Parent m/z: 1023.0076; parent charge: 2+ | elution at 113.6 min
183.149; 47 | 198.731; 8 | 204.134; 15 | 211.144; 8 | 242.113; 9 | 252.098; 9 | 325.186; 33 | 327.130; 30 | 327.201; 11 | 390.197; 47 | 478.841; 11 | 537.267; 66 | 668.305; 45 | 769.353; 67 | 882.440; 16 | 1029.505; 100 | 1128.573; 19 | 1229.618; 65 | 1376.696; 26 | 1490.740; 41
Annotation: 183.15: internal PI-28, 204.13: y1, 211.14: internal PI, 242.11: internal SGP, 325.19: internal PIN, 327.13: b4-18, 390.20: y3, 537.27: y4, 668.31: y5, 769.35: y6, 882.44: y7, 1029.51: y8, 1128.57: y9, 1229.62: y10, 1376.70: y11, 1490.74: y12
Call: EASGPINFTVFLTMFGEK[Carbamidomethyl] (0.50); alternatively EASGPINFTVFLTMFGE[Carbamidomethyl]K (0.20)
Too few site-determining ions to place the modification firmly.

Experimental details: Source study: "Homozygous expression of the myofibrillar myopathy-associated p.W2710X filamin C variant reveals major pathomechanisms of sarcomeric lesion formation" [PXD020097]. Sample: Mus musculus. The study examines homozygous knock-in mice carrying the myofibrillar myopathy-associated filamin C p.W2711X truncation to uncover mechanisms of sarcomeric lesion formation. Type I and type II fibers were laser-microdissected from soleus muscle of homozygous and wild-type mice and compared by label-free spectral-counting proteomics. For digestion, trypsin was used. Instrument used: Q Exactive.